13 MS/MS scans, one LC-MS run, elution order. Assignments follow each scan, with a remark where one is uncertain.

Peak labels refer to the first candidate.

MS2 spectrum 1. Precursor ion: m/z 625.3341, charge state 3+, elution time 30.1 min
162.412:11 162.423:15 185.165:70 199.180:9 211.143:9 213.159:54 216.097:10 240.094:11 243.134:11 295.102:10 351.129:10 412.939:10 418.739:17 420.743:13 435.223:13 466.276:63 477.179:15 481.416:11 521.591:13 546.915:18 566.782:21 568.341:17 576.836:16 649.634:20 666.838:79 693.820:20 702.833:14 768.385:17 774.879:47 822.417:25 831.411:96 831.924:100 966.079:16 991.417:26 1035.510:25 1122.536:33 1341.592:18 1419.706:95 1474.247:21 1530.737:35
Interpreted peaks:
m/z 185.165: a2
m/z 211.143: internal PI
m/z 213.159: b2
m/z 243.134: internal LE
m/z 666.838: y12^2
m/z 774.879: y14^2
m/z 822.417: y15-H2O^2
m/z 831.411: y15^2
m/z 1035.510: y9
m/z 1122.536: y10
m/z 1419.706: y13
m/z 1530.737: y14-H2O
Best candidate: VLLESPISSDSNKDKNK, 90%
Intensity explained: 51% | Source protein: Microtubule-associated protein 1B-like isoform X1 (LOC113066880, A0A6P6ME03) | Observed mass: 1872.980 Da

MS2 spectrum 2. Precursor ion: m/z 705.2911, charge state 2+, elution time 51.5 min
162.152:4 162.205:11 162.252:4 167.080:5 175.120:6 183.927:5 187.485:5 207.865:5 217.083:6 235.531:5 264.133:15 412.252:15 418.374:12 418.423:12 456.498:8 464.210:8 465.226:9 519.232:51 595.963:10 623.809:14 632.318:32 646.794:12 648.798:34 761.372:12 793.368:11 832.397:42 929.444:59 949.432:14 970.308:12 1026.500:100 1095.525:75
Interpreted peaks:
m/z 175.120: y1
m/z 217.083: b2
m/z 465.226: y8^2
m/z 519.232: y4
m/z 632.318: y5
m/z 761.372: y6
m/z 793.368: b8-H3PO4
m/z 832.397: y7
m/z 929.444: y8
m/z 1026.500: y9
m/z 1095.525: y10-H3PO4
Best candidate: SES[Phospho]PPAELPSC[Carbamidomethyl]R, 98%
Intensity explained: 66% | Observed mass: 1408.568 Da

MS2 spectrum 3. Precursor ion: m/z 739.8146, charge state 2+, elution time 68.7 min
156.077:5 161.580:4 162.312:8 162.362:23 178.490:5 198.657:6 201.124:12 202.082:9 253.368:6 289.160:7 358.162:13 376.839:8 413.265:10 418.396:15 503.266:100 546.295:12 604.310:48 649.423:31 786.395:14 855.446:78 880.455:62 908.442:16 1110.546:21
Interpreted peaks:
m/z 202.082: b2
m/z 503.266: y4
m/z 604.310: y5
m/z 880.455: y7
m/z 1110.546: y9
Best candidate: SNS[Phospho]TEYLTPC[Carbamidomethyl]VK, 70%; else S[Phospho]NSTEYLTPC[Carbamidomethyl]VK, 20%
The site of the modification is ambiguous.
Observed mass: 1477.615 Da

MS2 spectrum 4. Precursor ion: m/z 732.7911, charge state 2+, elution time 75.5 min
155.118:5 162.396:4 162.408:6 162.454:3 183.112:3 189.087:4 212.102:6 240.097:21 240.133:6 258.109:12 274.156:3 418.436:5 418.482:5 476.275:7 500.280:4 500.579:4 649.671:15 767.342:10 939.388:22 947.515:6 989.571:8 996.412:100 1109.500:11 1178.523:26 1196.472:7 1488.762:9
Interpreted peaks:
m/z 189.087: b2
m/z 258.109: b3-H3PO4
m/z 476.275: y4
m/z 767.342: y6
m/z 939.388: y8
m/z 996.412: y9
m/z 1109.500: y10
m/z 1178.523: y11-H3PO4
Best candidate: STS[Phospho]IGGDMC[Carbamidomethyl]SLEK, 85%; else S[Phospho]TSIGGDMC[Carbamidomethyl]SLEK, 10%
The site of the modification is ambiguous.
Intensity explained: 62% | Observed mass: 1463.568 Da

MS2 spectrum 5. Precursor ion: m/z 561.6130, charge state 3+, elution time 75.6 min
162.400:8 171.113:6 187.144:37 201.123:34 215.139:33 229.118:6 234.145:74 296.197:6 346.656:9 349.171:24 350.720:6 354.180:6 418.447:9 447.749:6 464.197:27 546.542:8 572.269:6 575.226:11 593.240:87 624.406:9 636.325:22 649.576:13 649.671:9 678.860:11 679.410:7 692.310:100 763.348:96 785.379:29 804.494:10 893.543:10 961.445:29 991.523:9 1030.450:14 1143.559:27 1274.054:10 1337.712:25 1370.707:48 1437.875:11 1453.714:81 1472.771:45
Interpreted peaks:
m/z 171.113: internal AV
m/z 187.144: a2
m/z 201.123: internal TV
m/z 215.139: b2
m/z 229.118: internal VE
m/z 234.145: y2
m/z 296.197: b3-H2O
m/z 346.656: y6^2
m/z 349.171: y3
m/z 464.197: y4
m/z 575.226: y5-H2O
m/z 593.240: y5
m/z 624.406: b6-H3PO4
m/z 636.325: y12-H3PO4^2
m/z 692.310: y6
m/z 763.348: y7
m/z 785.379: y14^2
m/z 893.543: b9-H3PO4
m/z 961.445: y9
m/z 991.523: b9
m/z 1143.559: y11-H3PO4
m/z 1370.707: y13-H3PO4
Best candidate: LTVKLS[Phospho]PTAVEDDSK, 99%
Intensity explained: 72% | Source protein: Sodium/potassium/calcium exchanger 2-like isoform X1 (LOC113098808, A0A6P6PF22) | Observed mass: 1681.817 Da

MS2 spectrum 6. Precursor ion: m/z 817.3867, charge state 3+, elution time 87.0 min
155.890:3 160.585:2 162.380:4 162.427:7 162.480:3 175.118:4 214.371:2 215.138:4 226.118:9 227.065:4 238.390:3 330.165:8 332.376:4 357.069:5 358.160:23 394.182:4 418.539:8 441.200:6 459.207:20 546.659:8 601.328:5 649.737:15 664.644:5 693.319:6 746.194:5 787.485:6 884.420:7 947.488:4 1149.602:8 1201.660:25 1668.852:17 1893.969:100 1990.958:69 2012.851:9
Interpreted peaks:
m/z 175.118: y1
m/z 215.138: internal LT
m/z 226.118: internal PQ
m/z 227.065: b2-H2O
m/z 330.165: a3
m/z 358.160: b3
m/z 441.200: b4-H2O
m/z 459.207: b4
m/z 601.328: y11^2
m/z 787.485: y7
m/z 947.488: y18-H3PO4^2
m/z 1201.660: y11
m/z 1668.852: y16-H3PO4
m/z 1893.969: y18-H3PO4
Best candidate: [Acetyl]-SDLTPQSEAPT[Phospho]PTTDKITQAAR, 75%; else [Acetyl]-SDLTPQS[Phospho]EAPTPTTDKITQAAR, 15%
The site of the modification is ambiguous.
Source protein: Protein RUFY3-like isoform X4 (LOC113078555, A0A6P6NBR4) | Observed mass: 2449.138 Da

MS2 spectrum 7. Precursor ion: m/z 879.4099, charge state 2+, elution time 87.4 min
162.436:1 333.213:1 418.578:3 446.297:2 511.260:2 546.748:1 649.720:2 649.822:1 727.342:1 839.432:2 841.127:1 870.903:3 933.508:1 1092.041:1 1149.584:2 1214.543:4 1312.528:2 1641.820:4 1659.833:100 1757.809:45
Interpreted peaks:
m/z 333.213: y3
m/z 446.297: y4
m/z 511.260: b5-H3PO4
m/z 727.342: b7-H3PO4
m/z 870.903: p-NH3^2
m/z 933.508: y8
m/z 1149.584: y10
m/z 1214.543: b11-H3PO4
m/z 1312.528: b11
m/z 1757.809: p
Best candidate: RVS[Phospho]ADTDC[Carbamidomethyl]VLDLSVK, 90%
Intensity explained: 35% | Observed mass: 1756.805 Da

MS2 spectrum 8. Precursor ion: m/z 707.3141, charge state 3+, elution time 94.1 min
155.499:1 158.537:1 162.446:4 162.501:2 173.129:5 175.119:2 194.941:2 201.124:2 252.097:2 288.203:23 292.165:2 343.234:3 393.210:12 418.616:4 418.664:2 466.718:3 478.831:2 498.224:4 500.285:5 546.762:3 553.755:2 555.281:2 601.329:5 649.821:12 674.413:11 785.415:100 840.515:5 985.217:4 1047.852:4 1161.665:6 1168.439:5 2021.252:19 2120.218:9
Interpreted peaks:
m/z 173.129: a2
m/z 175.119: y1
m/z 201.124: b2
m/z 288.203: y2
m/z 292.165: y5-H2O^2
m/z 393.210: y7^2
m/z 466.718: b8-H3PO4^2
m/z 500.285: y4
m/z 553.755: b10-H3PO4^2
m/z 601.329: y5
m/z 785.415: y7
Best candidate: SLPHWNS[Phospho]QSSMPSTPDLR, 55%; else SLPHWNSQS[Phospho]SMPSTPDLR, 20%; else SLPHWNSQSS[Phospho]MPSTPDLR, 10%
The site of the modification is ambiguous.
Source protein: FERM domain-containing protein 4A-like isoform X1 (LOC113073063, A0A6P6MYH4) | Observed mass: 2118.920 Da

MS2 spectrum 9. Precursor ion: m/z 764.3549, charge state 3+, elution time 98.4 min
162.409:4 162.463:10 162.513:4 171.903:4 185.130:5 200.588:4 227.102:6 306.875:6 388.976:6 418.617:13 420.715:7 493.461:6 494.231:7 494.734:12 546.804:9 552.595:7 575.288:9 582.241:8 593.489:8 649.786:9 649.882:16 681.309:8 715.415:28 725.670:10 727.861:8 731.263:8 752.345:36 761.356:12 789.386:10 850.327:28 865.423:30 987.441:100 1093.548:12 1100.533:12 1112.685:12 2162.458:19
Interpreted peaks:
m/z 227.102: internal PE
m/z 494.231: y8^2
m/z 575.288: y4
m/z 582.241: b5-H3PO4
m/z 681.309: b6-H3PO4
m/z 752.345: b7-H3PO4
m/z 761.356: y6
m/z 850.327: b7
m/z 865.423: b8-H3PO4
m/z 987.441: y8
m/z 1093.548: b10-H3PO4
m/z 1100.533: y9
Best candidate: S[Phospho]HNNFVAIIDLPEGEHQYK, 90%
Intensity explained: 54% | Source protein: 5'-AMP-activated protein kinase subunit beta-1-like (LOC113093765, A0A6P6P208) | Observed mass: 2290.043 Da

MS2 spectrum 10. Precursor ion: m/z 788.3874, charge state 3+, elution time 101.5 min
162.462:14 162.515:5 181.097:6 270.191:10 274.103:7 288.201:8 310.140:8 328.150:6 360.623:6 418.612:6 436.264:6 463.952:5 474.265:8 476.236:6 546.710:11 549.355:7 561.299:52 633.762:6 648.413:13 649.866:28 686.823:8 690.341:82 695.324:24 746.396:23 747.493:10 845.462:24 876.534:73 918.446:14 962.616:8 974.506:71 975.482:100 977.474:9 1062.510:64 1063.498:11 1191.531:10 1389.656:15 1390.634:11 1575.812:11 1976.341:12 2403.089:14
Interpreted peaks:
m/z 270.191: b2
m/z 274.103: internal ESG
m/z 288.201: y2
m/z 310.140: internal EPT-H2O
m/z 328.150: internal EPT
m/z 436.264: b4-H3PO4
m/z 474.265: y4
m/z 549.355: b5-H3PO4
m/z 561.299: y5
m/z 648.413: b6-H3PO4
m/z 686.823: y13-NH3^2
m/z 690.341: y6
m/z 695.324: y13^2
m/z 746.396: b6
m/z 747.493: b7-H3PO4
m/z 845.462: b7
m/z 876.534: b8-H3PO4
m/z 918.446: y8
m/z 974.506: b8
m/z 975.482: y9
m/z 1062.510: y10
m/z 1191.531: y11
m/z 1389.656: y13
m/z 1575.812: b15-H3PO4
Best candidate: RLPS[Phospho]IVVEPTESGEVESGELR, 99%
Intensity explained: 81% | Observed mass: 2362.140 Da

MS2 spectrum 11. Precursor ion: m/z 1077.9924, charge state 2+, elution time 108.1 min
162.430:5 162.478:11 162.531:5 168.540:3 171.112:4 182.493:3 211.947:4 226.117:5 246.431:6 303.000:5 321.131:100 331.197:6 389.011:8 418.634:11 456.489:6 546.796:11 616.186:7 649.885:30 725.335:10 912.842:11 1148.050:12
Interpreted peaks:
m/z 171.112: a2
m/z 331.197: y3
m/z 725.335: y6
Best candidate: TPPQTGSPSS[Phospho]PTVLSC[Carbamidomethyl]FSPK, 20%; else TPPQTGS[Phospho]PSSPTVLSC[Carbamidomethyl]FSPK, 15%; else T[Phospho]PPQTGSPSSPTVLSC[Carbamidomethyl]FSPK, 10%; else TPPQTGSPS[Phospho]SPTVLSC[Carbamidomethyl]FSPK, 5%
The site of the modification is ambiguous.
Observed mass: 2153.970 Da

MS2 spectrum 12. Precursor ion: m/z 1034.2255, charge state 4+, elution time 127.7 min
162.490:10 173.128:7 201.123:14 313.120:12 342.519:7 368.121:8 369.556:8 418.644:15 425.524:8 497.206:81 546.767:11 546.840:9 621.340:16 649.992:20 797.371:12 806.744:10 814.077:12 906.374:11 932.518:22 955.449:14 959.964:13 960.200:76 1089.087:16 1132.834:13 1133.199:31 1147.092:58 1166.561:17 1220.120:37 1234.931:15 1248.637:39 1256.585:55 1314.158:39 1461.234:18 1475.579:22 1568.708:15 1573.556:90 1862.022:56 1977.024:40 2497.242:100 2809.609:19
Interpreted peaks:
m/z 173.128: a2
m/z 201.123: b2
m/z 368.121: b3
m/z 621.340: y17^3
m/z 1089.087: y20^2
m/z 1220.120: y22^2
m/z 1248.637: y23^2
m/z 1314.158: y24^2
m/z 1568.708: b30-H3PO4^2
m/z 1862.022: y17
m/z 1977.024: y18
Best candidate: SLS[Phospho]PSSVSSDSTYEMGFDSLDGSLHNLRPSM[Oxidation]SGLHLVK, 45%
Observed mass: 4132.873 Da

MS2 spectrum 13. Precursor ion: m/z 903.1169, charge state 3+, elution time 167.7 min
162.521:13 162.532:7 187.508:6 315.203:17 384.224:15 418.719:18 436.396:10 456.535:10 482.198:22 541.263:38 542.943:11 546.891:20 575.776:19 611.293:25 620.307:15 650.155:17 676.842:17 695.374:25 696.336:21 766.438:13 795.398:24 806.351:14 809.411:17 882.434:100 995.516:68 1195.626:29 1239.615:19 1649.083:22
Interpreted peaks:
m/z 315.203: y3
m/z 384.224: y4-H3PO4
m/z 482.198: y4
m/z 695.374: b7
m/z 696.336: y6
m/z 795.398: y7
m/z 809.411: b8
m/z 882.434: y8
m/z 995.516: y9
m/z 1195.626: y11
m/z 1239.615: b13
Best candidate: APAVQDINSQGSALC[Carbamidomethyl]SLISVLTS[Phospho]PAK, 90%
Intensity explained: 57% | Source protein: Dystonin (dst, A0A6P6L7N5) | Observed mass: 2706.329 Da

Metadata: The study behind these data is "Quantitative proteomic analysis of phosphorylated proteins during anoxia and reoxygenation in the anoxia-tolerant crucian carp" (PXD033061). Taxon: Carassius carassius. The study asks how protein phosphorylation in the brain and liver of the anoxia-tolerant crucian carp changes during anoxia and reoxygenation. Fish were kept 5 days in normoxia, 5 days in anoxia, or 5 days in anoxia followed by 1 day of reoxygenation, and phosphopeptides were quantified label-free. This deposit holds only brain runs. Conditions of this sample: material: brain; extract: phosphopeptides (TiO2 enrichment). For digestion, trypsin was used. Acquisition instrument: Q Exactive.